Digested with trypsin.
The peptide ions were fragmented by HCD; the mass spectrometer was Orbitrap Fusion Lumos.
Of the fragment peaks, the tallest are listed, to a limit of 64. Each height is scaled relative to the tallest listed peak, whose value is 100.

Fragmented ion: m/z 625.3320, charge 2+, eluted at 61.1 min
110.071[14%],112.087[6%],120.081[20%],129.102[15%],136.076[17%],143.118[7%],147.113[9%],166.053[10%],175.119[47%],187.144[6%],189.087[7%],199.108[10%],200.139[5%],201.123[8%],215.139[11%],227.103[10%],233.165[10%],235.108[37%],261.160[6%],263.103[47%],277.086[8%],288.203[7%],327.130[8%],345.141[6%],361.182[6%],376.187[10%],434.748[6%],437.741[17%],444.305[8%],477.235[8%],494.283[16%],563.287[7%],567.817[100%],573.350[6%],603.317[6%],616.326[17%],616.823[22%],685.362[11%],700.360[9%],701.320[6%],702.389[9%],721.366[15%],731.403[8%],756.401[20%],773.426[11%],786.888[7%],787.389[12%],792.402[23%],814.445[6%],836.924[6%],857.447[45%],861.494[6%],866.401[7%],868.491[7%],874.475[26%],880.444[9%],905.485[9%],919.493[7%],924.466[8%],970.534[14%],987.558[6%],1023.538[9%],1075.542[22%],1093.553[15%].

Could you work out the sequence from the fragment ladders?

The precursor ion at m/z 625.3320 carries charge 2+, so its neutral mass is 1248.649 Da.

Series: y; read from: C-terminus; start: water plus a proton (19.018):
y1 175.119: +156.101 = R
y3 444.305: +269.186 = a gap (could be L/I + R, in either order)
y4 573.350: +129.045 = E
y5 702.389: +129.039 = E
y6 773.426: +71.037 = A
y7 874.475: +101.049 = T
y8 987.558: +113.083 = L/I
From the last y ion up to MH+: 262.10 = a gap (could be D + F, or M + M, in either order)

b ladder (N-terminus first), start = proton (1.007):
b2 263.103: +262.096 = a gap (could be D + F, or M + M, in either order)
b3 376.187: +113.084 = L/I
b4 477.235: +101.048 = T
b 1075.542: +598.307 = a stretch that the mass alone does not identify
Beyond the last b ion, up to the whole peptide (MH+, less water): 156.10 = R

Combined: {262.096}LTAEE{269.186}R. These steps give only the mass of each gap. Read L as L or I.

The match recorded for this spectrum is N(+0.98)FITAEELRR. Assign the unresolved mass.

N(+0.98)F weighs 262.095, for the gap of 262.096.
LR weighs 269.185, for the gap of 269.186.
Its calculated mass is 1248.646 Da, and the precursor gives 1248.649.

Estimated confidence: almost certain
What each peak is:
- y1, 175.119
- y3, 444.305
- y4, 573.350
- y5, 702.389
- y6, 773.426
- y7, 874.475
- y7²⁺, 437.741
- y8, 987.558
- y8²⁺, 494.283
- y9²⁺, 567.817
- b2, 263.103
- b3, 376.187
- b4, 477.235
- b9, 1075.542
- y5-NH3, 685.362
- y6-NH3, 756.401
- y7-NH3, 857.447
- y8-NH3, 970.534
- a2, 235.108
- precursor-H2O²⁺, 616.326
- precursor-NH3²⁺, 616.823
- internal IT-CO, 187.144
- internal IT, 215.139
- internal FI-CO, 233.165
- internal FI, 261.160
- R-NH3 immonium, 112.087
- F immonium, 120.081